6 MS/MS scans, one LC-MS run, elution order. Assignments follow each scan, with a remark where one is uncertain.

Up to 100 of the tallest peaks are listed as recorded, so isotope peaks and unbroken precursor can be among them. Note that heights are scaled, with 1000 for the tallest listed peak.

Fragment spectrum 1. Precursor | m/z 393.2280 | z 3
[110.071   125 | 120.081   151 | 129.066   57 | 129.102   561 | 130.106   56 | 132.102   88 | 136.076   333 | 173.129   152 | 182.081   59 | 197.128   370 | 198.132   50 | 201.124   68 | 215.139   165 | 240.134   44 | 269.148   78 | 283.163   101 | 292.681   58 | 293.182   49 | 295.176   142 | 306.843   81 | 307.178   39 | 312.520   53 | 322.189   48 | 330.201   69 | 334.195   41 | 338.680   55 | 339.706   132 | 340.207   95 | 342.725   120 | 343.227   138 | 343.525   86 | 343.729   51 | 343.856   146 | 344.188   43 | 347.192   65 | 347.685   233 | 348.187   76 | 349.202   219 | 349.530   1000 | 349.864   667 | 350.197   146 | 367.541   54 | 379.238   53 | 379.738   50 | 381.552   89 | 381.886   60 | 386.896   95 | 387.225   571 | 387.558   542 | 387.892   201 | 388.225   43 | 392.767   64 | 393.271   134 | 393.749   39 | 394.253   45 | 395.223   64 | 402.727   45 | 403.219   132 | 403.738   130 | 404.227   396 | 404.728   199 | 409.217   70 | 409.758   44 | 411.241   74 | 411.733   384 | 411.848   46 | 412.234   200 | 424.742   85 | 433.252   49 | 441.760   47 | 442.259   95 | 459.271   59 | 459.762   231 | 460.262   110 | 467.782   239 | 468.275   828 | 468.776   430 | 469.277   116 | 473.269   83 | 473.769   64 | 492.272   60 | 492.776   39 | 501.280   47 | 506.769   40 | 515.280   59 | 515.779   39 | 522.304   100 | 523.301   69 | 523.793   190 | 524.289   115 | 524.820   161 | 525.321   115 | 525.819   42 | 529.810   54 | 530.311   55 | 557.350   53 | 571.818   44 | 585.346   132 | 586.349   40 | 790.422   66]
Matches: no peptide assigned

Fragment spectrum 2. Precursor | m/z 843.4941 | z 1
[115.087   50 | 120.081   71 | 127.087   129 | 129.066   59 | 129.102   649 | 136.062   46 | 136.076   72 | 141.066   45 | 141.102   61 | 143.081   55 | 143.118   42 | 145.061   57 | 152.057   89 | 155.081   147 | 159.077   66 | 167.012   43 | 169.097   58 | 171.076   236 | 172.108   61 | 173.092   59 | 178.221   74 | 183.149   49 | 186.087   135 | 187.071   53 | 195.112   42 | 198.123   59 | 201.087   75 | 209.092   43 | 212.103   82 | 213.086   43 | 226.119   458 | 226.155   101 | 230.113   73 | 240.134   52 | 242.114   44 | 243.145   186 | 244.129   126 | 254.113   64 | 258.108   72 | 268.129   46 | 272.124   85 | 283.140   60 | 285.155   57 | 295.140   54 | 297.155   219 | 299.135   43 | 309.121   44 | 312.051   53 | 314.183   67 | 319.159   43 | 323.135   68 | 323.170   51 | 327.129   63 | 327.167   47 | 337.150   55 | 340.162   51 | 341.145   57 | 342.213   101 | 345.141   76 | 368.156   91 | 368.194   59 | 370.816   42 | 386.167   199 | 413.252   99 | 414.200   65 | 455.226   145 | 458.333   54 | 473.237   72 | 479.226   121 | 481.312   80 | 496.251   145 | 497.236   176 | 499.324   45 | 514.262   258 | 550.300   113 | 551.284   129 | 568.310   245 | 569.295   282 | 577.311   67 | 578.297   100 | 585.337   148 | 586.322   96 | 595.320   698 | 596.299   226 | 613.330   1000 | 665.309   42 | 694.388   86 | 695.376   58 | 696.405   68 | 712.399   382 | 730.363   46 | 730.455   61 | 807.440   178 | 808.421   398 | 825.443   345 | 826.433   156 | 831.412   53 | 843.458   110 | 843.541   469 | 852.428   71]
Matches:
- EAANKVVL, probability 0.85
Mods: none; Formula: C37H66N10O12; Theoretical neutral mass: 842.4862 Da; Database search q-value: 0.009; Source protein: COMM domain-containing protein 8 (COMMD8, Q9NX08); Protein's organism: Homo sapiens
Identified fragments: 613.330 (b6), 595.320 (b6-H2O), 712.399 (b7), 514.262 (b5), 596.299 (b6-NH3), 386.167 (b4), 497.236 (b5-NH3), 585.337 (a6), 496.251 (b5-H2O), 244.129 (a3), 342.213 (int NKV), 413.252 (int ANKV), 368.156 (b4-H2O), 694.388 (b7-H2O), 272.124 (b3), 201.087 (b2), 314.183 (int ANK), 173.092 (a2), 695.376 (b7-NH3), 458.333 (y4)

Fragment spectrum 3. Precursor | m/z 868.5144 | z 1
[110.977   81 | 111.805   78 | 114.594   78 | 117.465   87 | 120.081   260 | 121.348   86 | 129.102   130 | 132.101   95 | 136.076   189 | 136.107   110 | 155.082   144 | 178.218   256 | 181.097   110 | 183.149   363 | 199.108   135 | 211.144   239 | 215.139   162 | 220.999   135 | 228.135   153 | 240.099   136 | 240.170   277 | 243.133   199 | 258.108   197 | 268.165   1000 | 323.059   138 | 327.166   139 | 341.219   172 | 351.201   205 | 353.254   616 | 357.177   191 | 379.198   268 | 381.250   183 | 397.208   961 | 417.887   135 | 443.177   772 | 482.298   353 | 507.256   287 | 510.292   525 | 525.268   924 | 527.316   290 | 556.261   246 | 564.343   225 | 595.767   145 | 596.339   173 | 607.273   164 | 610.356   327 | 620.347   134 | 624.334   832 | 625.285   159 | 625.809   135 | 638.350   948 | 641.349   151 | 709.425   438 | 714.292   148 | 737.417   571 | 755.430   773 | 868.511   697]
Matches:
- LPGLEQVL, probability 0.90
Mods: none; Formula: C40H69N9O12; Theoretical neutral mass: 867.5066 Da; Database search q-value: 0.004; Source protein: E3 ubiquitin-protein ligase RNF213 (RNF213, Q63HN8); Protein's organism: Homo sapiens
Identified fragments: 268.165 (b3), 397.208 (int PGLE), 638.350 (b6), 525.268 (int PGLEQ), 624.334 (int PGLEQV), 755.430 (y7), 868.511 (parent), 353.254 (a4), 737.417 (b7), 510.292 (b5), 709.425 (a7), 183.149 (a2), 482.298 (a5), 610.356 (a6), 240.170 (a3), 211.144 (b2), 357.177 (int EQV), 381.250 (b4), 341.219 (y3-H2O), 641.349 (y6-NH3), 620.347 (b6-H2O), 132.101 (y1)

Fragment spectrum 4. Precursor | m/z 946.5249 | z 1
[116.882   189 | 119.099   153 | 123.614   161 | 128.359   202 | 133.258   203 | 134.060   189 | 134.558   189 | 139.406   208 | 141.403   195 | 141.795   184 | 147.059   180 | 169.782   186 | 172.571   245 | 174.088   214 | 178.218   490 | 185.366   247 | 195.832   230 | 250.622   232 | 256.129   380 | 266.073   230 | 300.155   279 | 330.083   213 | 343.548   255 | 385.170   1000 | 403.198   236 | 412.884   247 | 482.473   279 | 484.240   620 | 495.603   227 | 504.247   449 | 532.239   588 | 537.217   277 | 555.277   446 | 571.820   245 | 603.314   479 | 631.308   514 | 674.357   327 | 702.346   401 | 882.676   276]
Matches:
- FPSAEVALL, probability 0.85
Mods: none; Formula: C45H71N9O13; Theoretical neutral mass: 945.5171 Da; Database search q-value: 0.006; Source protein: Bridge-like lipid transfer protein family member 3A (BLTP3A, Q6BDS2); Protein's organism: Homo sapiens
Identified fragments: 532.239 (b5), 631.308 (b6), 603.314 (a6), 504.247 (a5), 702.346 (b7), 403.198 (b4)

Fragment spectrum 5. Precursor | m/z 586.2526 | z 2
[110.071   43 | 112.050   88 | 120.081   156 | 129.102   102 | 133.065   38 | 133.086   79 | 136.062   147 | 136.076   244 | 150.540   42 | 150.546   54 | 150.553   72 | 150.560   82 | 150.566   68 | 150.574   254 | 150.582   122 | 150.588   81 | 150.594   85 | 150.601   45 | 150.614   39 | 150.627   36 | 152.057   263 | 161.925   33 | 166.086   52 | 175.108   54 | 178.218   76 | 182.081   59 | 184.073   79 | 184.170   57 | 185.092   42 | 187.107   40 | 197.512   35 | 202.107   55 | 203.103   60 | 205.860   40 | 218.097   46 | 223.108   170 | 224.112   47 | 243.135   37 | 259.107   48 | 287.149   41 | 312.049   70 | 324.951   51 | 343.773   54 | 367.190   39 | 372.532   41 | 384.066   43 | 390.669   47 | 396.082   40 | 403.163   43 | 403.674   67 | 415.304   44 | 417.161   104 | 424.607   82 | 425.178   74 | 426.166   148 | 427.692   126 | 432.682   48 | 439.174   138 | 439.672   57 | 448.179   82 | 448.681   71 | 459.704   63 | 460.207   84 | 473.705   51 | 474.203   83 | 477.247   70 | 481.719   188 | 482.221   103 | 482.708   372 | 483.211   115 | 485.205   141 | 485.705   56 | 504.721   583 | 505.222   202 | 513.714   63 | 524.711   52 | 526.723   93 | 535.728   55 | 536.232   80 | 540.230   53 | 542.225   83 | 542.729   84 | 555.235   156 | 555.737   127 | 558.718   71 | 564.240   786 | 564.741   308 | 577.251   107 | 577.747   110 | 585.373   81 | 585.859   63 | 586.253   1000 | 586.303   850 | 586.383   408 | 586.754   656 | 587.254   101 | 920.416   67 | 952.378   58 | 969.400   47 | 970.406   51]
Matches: unidentified

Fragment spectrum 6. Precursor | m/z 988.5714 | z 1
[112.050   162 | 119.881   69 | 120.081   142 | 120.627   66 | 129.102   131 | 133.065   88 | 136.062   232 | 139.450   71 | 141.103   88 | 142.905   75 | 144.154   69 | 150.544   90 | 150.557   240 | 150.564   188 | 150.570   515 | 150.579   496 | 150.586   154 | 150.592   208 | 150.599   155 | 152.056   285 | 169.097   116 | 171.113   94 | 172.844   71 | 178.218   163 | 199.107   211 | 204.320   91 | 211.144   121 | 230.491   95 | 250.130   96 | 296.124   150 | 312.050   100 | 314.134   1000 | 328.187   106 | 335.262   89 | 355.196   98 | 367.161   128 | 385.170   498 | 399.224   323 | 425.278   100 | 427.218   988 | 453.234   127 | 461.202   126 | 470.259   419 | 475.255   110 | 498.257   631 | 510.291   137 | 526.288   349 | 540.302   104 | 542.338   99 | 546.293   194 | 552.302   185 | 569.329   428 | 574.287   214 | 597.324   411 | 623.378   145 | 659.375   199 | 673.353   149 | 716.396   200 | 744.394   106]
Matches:
- APTDLVFIL, probability 0.90
Mods: none; Formula: C48H77N9O13; Theoretical neutral mass: 987.5641 Da; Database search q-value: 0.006; Source protein: Collagen alpha-1(XXI) chain (COL21A1, Q96P44); Protein's organism: Homo sapiens
Identified fragments: 498.257 (b5), 385.170 (b4), 569.329 (a6), 470.259 (a5), 597.324 (b6), 716.396 (a7), 120.081 (immonium F), 367.161 (b4-H2O), 169.097 (b2), 744.394 (b7), 141.103 (a2)

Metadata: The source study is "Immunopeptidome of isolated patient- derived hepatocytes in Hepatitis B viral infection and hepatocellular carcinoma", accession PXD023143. The sample derives from Homo sapiens. Recorded for this sample: extract: HLA-I bound peptides (immunoprecipitation). Peptides analyzed as is, no protease digest. Instrument: Orbitrap Fusion Lumos; fragmentation: HCD.